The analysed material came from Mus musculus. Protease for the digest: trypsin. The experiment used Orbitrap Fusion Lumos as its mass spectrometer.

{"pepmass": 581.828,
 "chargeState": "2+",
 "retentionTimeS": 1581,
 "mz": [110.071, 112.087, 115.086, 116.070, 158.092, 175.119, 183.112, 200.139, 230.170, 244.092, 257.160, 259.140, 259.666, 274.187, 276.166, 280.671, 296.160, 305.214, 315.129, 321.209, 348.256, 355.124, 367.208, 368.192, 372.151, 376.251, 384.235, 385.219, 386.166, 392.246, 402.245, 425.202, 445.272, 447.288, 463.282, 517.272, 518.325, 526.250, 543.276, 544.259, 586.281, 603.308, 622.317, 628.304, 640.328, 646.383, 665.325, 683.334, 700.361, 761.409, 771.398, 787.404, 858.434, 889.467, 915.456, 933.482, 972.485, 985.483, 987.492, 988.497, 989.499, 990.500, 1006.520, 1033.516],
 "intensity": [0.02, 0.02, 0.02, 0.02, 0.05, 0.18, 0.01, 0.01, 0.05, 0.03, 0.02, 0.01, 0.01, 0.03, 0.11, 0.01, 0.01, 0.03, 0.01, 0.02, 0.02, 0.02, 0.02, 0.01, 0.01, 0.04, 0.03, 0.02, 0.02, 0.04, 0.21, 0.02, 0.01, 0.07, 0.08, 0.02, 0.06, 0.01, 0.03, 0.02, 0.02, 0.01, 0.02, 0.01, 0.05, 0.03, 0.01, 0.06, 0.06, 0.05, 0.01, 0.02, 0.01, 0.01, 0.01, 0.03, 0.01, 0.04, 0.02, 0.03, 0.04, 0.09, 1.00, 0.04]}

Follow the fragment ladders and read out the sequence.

With a charge of 2+, the precursor at m/z 581.828 amounts to 1161.641 Da as a neutral molecule.

y ions, from the C-terminus, starting at water plus a proton (19.018):
y1 175.119: +156.101 = R
y2 274.187: +99.068 = V
y3 402.245: +128.058 = Q
y4 517.272: +115.027 = D
y ion 787.404: +270.132 = maybe N + R; order not shown
From the last y ion to the intact peptide (MH+): 375.24 = A with the terminal +304.21

b-ion ladder, read starting at the N-terminus, from a single proton (1.007):
b1 376.251: +375.244 = A with the terminal +304.21
b2 447.288: +71.037 = A
b3 518.325: +71.037 = A
b4 646.383: +128.058 = Q
b5 761.409: +115.026 = D
b6 889.467: +128.058 = Q
From the end of the b ladder to the whole peptide (MH+, less water): 255.17 = maybe R + V; order not shown

This spectrum was matched to (tmtpro)-AAAQDQVR, which has a computed mass of 1161.643 Da.

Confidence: firm
What each peak is:
112.087  imm R-NH3
158.092  y1-NH3
175.119  y1
257.160  y2-NH3
259.140  y4(2+)
274.187  y2
305.214  whole tag
315.129  int AQD
348.256  a1
372.151  int QDQ
376.251  b1
384.235  y3-H2O
385.219  y3-NH3
386.166  int AAQD
402.245  y3
447.288  b2
517.272  y4
518.325  b3
628.304  y5-NH3
646.383  b4
761.409  b5
787.404  y7
889.467  b6